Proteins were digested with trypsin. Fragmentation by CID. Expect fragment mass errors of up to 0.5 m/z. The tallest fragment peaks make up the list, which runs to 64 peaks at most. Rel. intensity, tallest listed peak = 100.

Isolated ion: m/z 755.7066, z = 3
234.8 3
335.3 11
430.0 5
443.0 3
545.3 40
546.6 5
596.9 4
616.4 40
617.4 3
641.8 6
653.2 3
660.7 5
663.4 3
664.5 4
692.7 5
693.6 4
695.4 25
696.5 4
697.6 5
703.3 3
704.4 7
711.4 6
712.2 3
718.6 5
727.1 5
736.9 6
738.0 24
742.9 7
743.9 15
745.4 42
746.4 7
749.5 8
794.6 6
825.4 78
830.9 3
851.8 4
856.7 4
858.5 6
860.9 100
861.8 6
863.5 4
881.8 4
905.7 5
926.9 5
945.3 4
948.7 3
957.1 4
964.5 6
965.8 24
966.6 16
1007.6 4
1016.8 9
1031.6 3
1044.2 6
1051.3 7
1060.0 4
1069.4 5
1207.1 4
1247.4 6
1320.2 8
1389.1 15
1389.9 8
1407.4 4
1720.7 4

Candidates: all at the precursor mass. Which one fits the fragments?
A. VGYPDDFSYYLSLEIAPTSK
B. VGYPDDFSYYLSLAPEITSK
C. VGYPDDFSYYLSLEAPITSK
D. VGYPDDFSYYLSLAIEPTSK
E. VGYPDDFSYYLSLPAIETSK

VGYPDDFSYYLSLEAPITSK, option C. b and y ion matches: 13 for A, 12 for B, 15 for C, 12 for D and 12 for E.

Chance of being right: 0.99
Ions assigned: 860.9 b15++, 825.4 b14++, 745.4 y7+, 616.4 y6+, 545.3 y5+, 695.4 b12-H2O++, 965.8 b17++, 335.3 y3+, 1016.8 b18++, 749.5 prec-H2O+++, 746.4 y7+ isotope, 704.4 b12++, 964.5 y17-H2O++, 858.5 y8+, 1407.4 b12+, 1060.0 b19++, 1007.6 b18-H2O++, 957.1 b17-H2O++, 1720.7 b15+, 617.4 y6+ isotope